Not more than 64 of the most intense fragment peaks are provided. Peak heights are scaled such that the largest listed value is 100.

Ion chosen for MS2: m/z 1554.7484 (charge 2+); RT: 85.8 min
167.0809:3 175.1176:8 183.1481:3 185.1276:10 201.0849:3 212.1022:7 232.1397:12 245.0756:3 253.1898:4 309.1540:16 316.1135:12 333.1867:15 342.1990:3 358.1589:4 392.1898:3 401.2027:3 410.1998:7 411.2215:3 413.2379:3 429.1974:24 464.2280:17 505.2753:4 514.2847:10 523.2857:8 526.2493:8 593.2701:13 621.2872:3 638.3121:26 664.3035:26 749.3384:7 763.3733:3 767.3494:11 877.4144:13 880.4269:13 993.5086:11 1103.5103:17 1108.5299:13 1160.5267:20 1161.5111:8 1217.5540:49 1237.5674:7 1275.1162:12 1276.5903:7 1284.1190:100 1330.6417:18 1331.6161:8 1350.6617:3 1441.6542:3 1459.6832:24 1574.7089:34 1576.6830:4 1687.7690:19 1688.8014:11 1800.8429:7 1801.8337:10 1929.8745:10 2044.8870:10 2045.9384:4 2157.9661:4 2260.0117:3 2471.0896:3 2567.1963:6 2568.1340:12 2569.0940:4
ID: LAEDLPPNTLDELIDELGGPENVAEMTGR (fairly confident)
Mods: none
Molecular formula: C132H214N34O50S
Bond coverage: 18 of 28
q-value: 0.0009
Protein: Protein strawberry notch homolog 1 (SBNO1, A3KN83)
Residues: 865-893
Organism: Homo sapiens
Measured neutral mass: 3107.482 Da
Residues whose order the peaks leave open: L1-A2, E3-D4, P6-L13, P20-E21
Peak assignments: 175.1176 is y1+ | 185.1276 is b2+ | 201.0849 is internal AE | 212.1022 is internal PN | 232.1397 is y2+ | 245.0756 is internal ED | 309.1540 is internal PPN | 316.1135 is internal AED | 333.1867 is y3+ | 342.1990 is internal LID | 358.1589 is internal EDL | 401.2027 is a4+ | 410.1998 is internal PPNT | 429.1974 is b4+ | 464.2280 is y4+ | 523.2857 is internal PPNTL | 593.2701 is y5+ | 638.3121 is internal PPNTLD | 664.3035 is y6+ | 763.3733 is y7+ | 877.4144 is y8+ | 1103.5103 is y10+ | 1160.5267 is y11+ | 1217.5540 is y12+ | 1275.1162 is y24-H2O++ | 1284.1190 is y24++ | 1330.6417 is y13+ | 1441.6542 is y14-H2O+ | 1459.6832 is y14+ | 1574.7089 is y15+ | 1687.7690 is y16+ | 2567.1963 is y24+

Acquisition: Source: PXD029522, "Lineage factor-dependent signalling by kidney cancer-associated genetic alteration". Material from Homo sapiens was analysed. Recorded for this sample: material: cells; health: clear cell renal cell carcinoma; treatment: anti-PAX8 pull-down. Proteolytic enzyme: trypsin. Mass spectrometer: Q Exactive. Fragmentation method: HCD.